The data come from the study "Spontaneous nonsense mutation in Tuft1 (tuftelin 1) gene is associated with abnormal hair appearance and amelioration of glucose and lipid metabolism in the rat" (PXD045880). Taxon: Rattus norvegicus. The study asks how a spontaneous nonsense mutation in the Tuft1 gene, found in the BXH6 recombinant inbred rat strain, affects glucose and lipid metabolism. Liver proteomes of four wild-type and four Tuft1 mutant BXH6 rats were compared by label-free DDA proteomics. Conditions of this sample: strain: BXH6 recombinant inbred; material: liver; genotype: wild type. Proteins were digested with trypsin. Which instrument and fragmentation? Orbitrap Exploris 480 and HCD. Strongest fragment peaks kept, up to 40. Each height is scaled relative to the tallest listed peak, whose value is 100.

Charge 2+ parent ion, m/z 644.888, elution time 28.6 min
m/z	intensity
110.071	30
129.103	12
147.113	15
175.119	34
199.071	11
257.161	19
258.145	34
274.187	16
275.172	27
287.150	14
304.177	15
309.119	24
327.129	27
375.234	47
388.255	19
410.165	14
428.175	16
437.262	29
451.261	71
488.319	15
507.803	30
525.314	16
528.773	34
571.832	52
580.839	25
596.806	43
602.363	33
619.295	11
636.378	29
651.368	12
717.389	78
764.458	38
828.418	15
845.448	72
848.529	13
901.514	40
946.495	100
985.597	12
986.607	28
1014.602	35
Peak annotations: 147.113 -> y1 +K, 275.172 -> y2 +Q, 388.255 -> y3 +I, 525.314 -> y4 +H, 848.529 -> y7 +PLL, 985.597 -> y8 +H, 304.177 -> b2 +FR, 651.368 -> b5 +HPL, 764.458 -> b6 +L, 901.514 -> b7 +H, 451.261 -> b7++, 1014.602 -> b8 +I, 507.803 -> b8++, 571.832 -> b9++ +Q, 129.103 -> y1-H2O, 257.161 -> y2-H2O, 258.145 -> y2-NH3, 287.150 -> b2-NH3, 986.607 -> a8, 636.378 -> prec-NH3++, 110.071 -> imm(H)
What it could be: {"FRHPLLHIQK": "99%"}
Mods: none; Formula: C61H97N19O12; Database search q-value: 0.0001; Protein match: Endoplasmic reticulum resident protein 44 (Erp44, A6KJF6); Location: 304-313; Precursor neutral mass: 1287.761 Da
Likely co-fragmented peptide: ESQTQDNITVR (2+, m/z 645.82): 175.119 -> y1, 274.187 -> y2, 375.234 -> y3, 488.319 -> y4, 602.363 -> y5, 717.389 -> y6, 845.448 -> y7, 946.495 -> y8